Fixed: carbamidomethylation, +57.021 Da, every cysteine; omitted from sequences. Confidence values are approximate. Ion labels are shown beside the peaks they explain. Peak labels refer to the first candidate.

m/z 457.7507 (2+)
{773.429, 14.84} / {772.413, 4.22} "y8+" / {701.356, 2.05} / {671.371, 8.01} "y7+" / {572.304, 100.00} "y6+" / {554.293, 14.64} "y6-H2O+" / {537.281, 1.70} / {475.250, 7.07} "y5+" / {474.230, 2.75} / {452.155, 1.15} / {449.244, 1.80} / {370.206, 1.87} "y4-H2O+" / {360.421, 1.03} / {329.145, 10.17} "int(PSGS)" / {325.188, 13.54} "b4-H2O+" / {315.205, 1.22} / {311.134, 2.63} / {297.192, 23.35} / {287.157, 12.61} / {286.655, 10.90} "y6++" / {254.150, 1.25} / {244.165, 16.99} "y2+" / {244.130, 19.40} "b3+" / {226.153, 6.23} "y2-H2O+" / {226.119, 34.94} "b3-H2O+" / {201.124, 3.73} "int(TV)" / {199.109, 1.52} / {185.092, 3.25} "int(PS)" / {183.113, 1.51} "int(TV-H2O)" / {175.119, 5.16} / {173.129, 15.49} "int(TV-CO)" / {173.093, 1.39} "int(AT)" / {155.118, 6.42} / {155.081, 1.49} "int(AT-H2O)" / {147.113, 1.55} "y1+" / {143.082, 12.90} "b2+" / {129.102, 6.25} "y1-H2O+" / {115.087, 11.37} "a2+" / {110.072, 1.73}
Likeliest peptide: AATVPSGSPK [very high, 99%]
Chemical formula: C39H67N11O14; Calculated mass: 913.4869 Da; Precursor mass error: -0.1 ppm; Share of listed intensity explained: 79%; Backbone bonds with an ion: 6 of 9; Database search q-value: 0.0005; Observed mass: 913.487 Da; Residues the ladder does not order: S6-S8

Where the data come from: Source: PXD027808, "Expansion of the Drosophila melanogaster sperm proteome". Organism of origin: Drosophila melanogaster. Recorded for this sample: strain: w1118; material: sperm from seminal vesicles; time: 7 days old; medium: cornmeal medium. The protein sample was treated with trypsin for digestion. Acquisition instrument: Q Exactive.